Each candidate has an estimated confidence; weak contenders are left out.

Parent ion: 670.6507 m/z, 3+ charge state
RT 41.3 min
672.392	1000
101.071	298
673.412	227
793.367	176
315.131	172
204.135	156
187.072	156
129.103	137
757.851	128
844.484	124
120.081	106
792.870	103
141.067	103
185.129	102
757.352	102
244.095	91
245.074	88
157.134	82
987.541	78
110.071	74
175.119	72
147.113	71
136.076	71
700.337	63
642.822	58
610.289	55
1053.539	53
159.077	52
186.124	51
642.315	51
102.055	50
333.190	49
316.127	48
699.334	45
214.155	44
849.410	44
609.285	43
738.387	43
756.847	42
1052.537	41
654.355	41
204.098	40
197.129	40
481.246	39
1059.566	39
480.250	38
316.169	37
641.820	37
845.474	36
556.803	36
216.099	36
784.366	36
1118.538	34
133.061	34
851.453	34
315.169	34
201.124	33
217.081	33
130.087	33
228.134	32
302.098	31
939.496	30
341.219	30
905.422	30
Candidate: ADQLANDTEN(deam)SIKEFEGK
Probability: 40%
Other candidates: ADQLANDTEN(deam)SLKEFEGK 40%
Neutral mass: 2008.930 Da
Labelled peaks (top candidate): 147.113 (y1) | 204.135 (y2) | 480.250 (y4) | 609.285 (y5) | 1052.537 (y9) | 641.820 (y11 2+) | 699.334 (y12 2+) | 187.072 (b2) | 315.131 (b3) | 129.103 (y1-H2O) | 130.087 (y1-NH3) | 186.124 (y2-H2O) | 315.169 (y3-H2O) | 481.246 (b5-H2O) | 756.847 (b14-H2O 2+) | 159.077 (a2) | 101.071 (immonium Q) | 102.055 (immonium E) | 120.081 (immonium F) | 1053.539 (y9 isotope)

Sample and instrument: Taxon: Saccharomyces cerevisiae. The study screens AMPylated (and phosphorylated) proteins in yeast mitochondria from wild-type cells and cells lacking the SelO-family AMPylase Fmp40. Percoll-purified mitochondria from both strains were analysed label-free, alongside Trx3-myc pull-downs from both backgrounds. A role for Atp16 serine 29 modification in ATP synthase coupling was then tested with point mutants. Conditions of this sample: material: mitochondria; genotype: wild type; method: Orbitrap Exploris 480, DDA positive mode. Enzyme: trypsin. Peptide fragmentation: HCD.